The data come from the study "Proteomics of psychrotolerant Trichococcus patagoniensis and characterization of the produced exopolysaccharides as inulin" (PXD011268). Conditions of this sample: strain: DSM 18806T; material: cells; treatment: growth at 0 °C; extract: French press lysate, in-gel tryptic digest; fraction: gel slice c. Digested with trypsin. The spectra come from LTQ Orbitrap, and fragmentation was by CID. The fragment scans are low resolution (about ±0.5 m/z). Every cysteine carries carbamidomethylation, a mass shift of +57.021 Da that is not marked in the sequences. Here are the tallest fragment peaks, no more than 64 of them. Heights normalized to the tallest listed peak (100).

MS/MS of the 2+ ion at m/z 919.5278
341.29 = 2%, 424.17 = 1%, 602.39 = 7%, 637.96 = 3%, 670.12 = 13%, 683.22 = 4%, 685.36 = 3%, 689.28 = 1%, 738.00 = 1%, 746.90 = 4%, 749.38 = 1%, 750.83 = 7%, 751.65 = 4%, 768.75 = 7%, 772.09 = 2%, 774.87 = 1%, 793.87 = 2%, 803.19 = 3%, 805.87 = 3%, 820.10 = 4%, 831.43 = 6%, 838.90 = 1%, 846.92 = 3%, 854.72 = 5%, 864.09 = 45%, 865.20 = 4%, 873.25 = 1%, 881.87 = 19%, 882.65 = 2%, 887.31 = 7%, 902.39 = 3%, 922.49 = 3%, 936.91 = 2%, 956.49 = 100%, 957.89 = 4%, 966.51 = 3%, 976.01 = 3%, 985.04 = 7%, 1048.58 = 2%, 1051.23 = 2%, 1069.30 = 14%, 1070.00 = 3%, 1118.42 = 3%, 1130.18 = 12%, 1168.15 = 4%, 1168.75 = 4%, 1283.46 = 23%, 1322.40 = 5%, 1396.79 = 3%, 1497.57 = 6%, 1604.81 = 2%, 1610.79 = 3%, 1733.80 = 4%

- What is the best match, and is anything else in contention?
  1) NILTIDVLPSSPSGPLSK, good

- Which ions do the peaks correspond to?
  y10 at 956.49, b8-18 at 864.09, y13 at 1283.46, y11 at 1069.30, b6 at 670.12, y15 at 1497.57, y16^2+ at 805.87, y16 at 1610.79, y7 at 685.36, y11-18 at 1051.23, b10-18 at 1048.58, b16 at 1604.81

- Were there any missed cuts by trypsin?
  Zero.

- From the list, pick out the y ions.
  y7, y10, y11, y13, y15 and y16.

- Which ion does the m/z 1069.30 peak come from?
  m/z 1069.30 is due to y11, that is, the last 11 residues (LPSSPSGPLSK), charge 1+.